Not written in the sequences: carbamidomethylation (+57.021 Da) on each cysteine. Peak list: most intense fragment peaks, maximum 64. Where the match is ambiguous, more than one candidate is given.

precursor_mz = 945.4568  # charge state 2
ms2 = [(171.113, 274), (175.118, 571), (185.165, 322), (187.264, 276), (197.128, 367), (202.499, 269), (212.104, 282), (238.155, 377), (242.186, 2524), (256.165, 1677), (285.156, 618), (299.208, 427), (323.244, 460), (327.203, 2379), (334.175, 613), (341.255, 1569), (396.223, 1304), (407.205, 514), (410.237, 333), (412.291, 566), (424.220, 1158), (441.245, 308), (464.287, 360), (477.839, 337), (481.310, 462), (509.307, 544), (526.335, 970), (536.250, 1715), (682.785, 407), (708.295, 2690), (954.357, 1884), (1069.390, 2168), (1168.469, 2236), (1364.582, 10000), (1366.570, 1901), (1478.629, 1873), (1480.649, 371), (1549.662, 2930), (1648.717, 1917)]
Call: IKVANPVVDMDGDEMTR [firm, 99%]
Molecular formula: C78H132N22O28S2
Error: -1.7 ppm
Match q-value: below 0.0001
Protein's organism: Caulobacter vibrioides
Residues the ladder does not order: I1-K2, P6-V7, M10-D11, G12-D13, M15-T16
Peak labels: 171.113 = int VA, 175.118 = y1, 197.128 = int PV, 212.104 = int NP, 242.186 = b2, 285.156 = int VAN, 299.208 = int KVA, 323.244 = b3-H2O, 341.255 = b3, 407.205 = y3, 410.237 = int NPVV, 412.291 = b4, 509.307 = b5-NH3, 526.335 = b5, 536.250 = y4, 682.785 = y12++, 708.295 = y6, 954.357 = y8, 1069.390 = y9, 1168.469 = y10, 1364.582 = y12, 1478.629 = y13, 1549.662 = y14, 1648.717 = y15

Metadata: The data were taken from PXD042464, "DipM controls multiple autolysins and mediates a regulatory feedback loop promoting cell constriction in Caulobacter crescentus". The sample derives from Caulobacter vibrioides. Conditions of this sample: strain: NA1000 derivative; material: cells; extract: anti-FLAG co-immunoprecipitation after formaldehyde crosslinking. Proteolytic enzyme: trypsin. Acquisition: HCD on Q Exactive Plus.